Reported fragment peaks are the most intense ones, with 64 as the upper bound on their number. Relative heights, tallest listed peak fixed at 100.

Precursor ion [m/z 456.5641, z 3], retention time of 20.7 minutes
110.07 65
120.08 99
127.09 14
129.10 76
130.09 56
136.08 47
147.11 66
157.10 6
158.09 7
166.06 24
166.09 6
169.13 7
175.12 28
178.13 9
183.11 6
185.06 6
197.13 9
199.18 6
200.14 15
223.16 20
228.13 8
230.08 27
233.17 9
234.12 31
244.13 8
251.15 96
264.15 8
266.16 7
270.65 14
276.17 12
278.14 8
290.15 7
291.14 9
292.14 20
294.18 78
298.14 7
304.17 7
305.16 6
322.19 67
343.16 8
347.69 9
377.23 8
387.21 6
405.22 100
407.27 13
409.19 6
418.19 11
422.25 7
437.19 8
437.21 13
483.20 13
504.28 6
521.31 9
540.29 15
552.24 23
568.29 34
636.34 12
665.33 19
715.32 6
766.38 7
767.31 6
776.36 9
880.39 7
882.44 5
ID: LHK[Carbamyl]YM[Oxidation]DNIFK
Confidence: 0.90
Could also be: none in contention
Chemical formula: C62H94N16O17S; Explained intensity: 64%; Backbone bonds with an ion: 7 of 9; Measured neutral mass: 1366.670 Da; Order not shown by the fragments: L1-H2, Y4-M5
Peak identities: 405.22 b3-NH3 | 120.08 imm(F) | 251.15 b2 | 294.18 y2 | 129.10 y1-H2O | 147.11 y1 | 110.07 imm(H) | 130.09 y1-NH3 | 136.08 imm(Y) | 568.29 b4-NH3 | 230.08 int. DN | 223.16 a2 | 200.14 int. NI-CO | 407.27 y3 | 276.17 y2-H2O | 636.34 y5 | 521.31 y4 | 343.16 int. DNI | 228.13 int. NI | 422.25 b3 | 715.32 b5-NH3 | 504.28 y4-NH3 | 882.44 y7-CH4SO

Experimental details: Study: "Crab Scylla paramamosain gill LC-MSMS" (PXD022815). Material from Scylla paramamosain was analysed. Label-free proteomics of mud crab gills to study responses to low (5 ppt) and high (33 ppt) salinity compared with 25 ppt control, after 6 hours and 10 days of exposure. Three individuals per group were sampled. Protease: trypsin. Instrument: Orbitrap Fusion Lumos, HCD.